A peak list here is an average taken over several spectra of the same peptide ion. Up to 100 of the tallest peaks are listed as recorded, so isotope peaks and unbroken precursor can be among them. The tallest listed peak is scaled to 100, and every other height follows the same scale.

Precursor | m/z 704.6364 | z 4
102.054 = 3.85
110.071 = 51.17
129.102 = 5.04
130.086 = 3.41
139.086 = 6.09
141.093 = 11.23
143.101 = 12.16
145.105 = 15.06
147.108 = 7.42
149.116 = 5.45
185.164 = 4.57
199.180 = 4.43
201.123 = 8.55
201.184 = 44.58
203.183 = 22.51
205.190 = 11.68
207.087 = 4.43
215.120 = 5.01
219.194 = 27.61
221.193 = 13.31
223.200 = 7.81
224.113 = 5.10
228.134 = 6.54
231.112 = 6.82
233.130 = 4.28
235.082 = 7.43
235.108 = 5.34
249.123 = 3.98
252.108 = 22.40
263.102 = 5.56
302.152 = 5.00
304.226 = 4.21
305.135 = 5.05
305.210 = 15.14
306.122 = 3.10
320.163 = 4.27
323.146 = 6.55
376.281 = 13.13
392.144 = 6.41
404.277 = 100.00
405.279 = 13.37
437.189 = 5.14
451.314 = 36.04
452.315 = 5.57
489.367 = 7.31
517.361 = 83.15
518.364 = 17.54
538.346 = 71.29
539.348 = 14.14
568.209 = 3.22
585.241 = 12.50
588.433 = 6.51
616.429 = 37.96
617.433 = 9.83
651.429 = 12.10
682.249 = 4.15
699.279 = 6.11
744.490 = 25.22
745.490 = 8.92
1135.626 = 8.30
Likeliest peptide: [+304.2054]-VLVQFEDFANHNAFDLLSK[+304.2054] [0.90]
Explained intensity: 68%; Backbone bonds with an ion: 8 of 18; Protein: NADP-dependent malic enzyme 2 (NADP-ME2, Q9LYG3); Residues: 274-292; Organism: Arabidopsis thaliana; Residues the ladder does not order: F5-D7, F8-L16
Fragment ions:
y1	451.314
y2	538.346
y3	651.429
b1	404.277
b2	517.361
b3	616.429
b4	744.490
b7	1135.626
a1	376.281
a2	489.367
a3	588.433
int(LS)	201.123
int(NH-CO)	224.113
int(VQ)	228.134
int(DF-CO)	235.108
int(NH)	252.108
int(DF)	263.102
int(ANH)	323.146
int(FED)	392.144
int(ANHN)	437.189
Imm-E	102.054
Imm-H	110.071
intact tag	305.210
b1 13C	405.279
y1 13C	452.315
b2 13C	518.364
y2 13C	539.348
b3 13C	617.433
b4 13C	745.490

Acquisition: Sample source (organism): Arabidopsis thaliana. Fragmentation was done with HCD.